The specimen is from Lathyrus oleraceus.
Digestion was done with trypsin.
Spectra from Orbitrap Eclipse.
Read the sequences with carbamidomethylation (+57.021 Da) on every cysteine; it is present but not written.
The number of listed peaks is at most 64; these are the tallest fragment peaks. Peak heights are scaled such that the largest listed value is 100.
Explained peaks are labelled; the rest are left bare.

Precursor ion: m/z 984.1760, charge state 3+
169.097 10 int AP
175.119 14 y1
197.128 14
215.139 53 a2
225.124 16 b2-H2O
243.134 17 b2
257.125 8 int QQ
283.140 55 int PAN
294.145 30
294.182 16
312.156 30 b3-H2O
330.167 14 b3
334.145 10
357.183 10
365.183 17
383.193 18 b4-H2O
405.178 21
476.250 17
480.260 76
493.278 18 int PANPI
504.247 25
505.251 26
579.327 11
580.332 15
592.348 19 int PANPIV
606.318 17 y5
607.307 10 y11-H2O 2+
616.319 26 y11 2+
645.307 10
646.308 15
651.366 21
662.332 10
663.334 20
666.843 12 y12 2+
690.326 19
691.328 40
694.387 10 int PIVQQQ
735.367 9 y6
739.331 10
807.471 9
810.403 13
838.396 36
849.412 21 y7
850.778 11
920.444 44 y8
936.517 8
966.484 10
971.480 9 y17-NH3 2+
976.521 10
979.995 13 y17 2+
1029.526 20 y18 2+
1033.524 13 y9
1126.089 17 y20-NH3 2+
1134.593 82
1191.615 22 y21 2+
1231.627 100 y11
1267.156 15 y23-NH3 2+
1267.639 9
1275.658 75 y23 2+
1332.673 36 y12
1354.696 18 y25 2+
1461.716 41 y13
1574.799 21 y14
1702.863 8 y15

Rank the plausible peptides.
ELSAPANPIVQQQIETPTIANESESKR [99%]

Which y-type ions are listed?
y1, y5, y6, y7, y8, y9, y11, y12, y13, y14, y15, y17, y18, y21, y23 and y25.

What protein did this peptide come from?
CGL160/ATPI domain-containing protein (KIW84_073667, A0A9D4ZZC8, Pisum sativum), residues 128 to 154.

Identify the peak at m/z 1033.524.
You are looking at y9 at m/z 1033.524, which corresponds to the last 9 residues (IANESESKR), charge 1+.

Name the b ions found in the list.
b2 and b3.